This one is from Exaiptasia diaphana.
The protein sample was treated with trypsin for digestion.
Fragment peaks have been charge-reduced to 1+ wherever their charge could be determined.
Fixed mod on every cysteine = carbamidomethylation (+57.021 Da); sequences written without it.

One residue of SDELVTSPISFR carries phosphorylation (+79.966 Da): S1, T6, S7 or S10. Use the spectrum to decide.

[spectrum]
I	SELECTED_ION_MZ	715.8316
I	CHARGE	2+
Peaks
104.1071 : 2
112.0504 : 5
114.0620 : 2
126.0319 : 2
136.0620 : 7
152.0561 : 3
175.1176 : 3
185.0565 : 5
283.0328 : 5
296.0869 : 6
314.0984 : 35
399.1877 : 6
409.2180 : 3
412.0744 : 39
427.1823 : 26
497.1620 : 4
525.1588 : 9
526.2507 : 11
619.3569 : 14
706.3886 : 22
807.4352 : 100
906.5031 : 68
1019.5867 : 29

S(+79.97)DELVTSPISFR, modified at S1. Evidence: b3 at 412.0744, y7 at 807.4352 and y8 at 906.5031. Fits S1. Does not fit T6. Take b3 at 412.0744, y7 at 807.4352 and y8 at 906.5031: this evidence fits S1 and not S7. The site that agrees with b3 at 412.0744, y7 at 807.4352 and y8 at 906.5031 is S1 and not S10.

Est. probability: 0.99
Explained peaks:
- y1, 175.1176
- y3, 409.2180
- y5, 619.3569
- y6, 706.3886
- y7, 807.4352
- y8, 906.5031
- y9, 1019.5867
- b2, 283.0328
- b3, 412.0744
- b4, 525.1588
- b2-H3PO4, 185.0565
- b3-H3PO4, 314.0984
- b4-H3PO4, 427.1823
- b5-H3PO4, 526.2507
- a4, 497.1620